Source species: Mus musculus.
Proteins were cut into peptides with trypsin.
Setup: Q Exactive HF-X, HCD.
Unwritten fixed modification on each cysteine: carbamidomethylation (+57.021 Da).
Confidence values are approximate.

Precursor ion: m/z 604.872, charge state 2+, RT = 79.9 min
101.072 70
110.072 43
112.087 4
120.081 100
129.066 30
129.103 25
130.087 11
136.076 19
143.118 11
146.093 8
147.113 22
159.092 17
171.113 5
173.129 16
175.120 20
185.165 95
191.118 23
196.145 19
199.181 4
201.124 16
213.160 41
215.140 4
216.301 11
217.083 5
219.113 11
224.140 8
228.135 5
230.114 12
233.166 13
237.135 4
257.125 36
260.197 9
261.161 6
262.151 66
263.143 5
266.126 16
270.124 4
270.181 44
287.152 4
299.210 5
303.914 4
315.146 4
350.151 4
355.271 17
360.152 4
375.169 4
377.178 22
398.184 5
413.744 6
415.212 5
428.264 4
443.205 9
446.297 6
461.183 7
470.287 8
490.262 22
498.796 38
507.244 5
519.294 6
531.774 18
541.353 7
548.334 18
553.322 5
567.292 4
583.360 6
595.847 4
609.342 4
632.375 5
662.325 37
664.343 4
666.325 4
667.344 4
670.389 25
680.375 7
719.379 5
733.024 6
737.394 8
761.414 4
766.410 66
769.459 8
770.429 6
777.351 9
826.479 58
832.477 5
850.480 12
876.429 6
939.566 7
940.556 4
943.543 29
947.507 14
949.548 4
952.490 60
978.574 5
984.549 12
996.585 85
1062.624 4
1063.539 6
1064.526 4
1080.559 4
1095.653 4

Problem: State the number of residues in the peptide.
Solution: Its length is 12 residues.

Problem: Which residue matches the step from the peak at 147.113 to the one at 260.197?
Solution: The gap is 113.084, which matches leucine or isoleucine (L/I), residue mass 113.084.

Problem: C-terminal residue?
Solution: K, that is, lysine.

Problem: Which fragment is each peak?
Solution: 147.113 [y1] | 260.197 [y2] | 446.297 [y4] | 583.360 [y5] | 670.389 [y6] | 769.459 [y7] | 826.479 [y8] | 413.744 [y8++] | 939.566 [y9] | 470.287 [y9++] | 996.585 [y10] | 498.796 [y10++] | 1095.653 [y11] | 548.334 [y11++] | 213.160 [b2] | 270.181 [b3] | 850.480 [b9] | 949.548 [b10] | 1062.624 [b11] | 129.103 [y1-H2O] | 130.087 [y1-NH3] | 978.574 [y10-H2O] | 832.477 [b9-H2O] | 185.165 [a2] | 228.135 [internal GLG] | 110.072 [imm. H]

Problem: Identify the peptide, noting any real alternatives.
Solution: LVGLGVSHSVLK
Conf.: secure, 99%
Also possible: none found

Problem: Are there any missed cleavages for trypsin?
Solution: None.

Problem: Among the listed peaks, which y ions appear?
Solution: y1, y2, y4, y5, y6, y7, y8, y9, y10 and y11.

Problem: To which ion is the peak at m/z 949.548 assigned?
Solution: Assignment for m/z 949.548: b10, i.e. the first 10 residues (LVGLGVSHSV), charge 1+.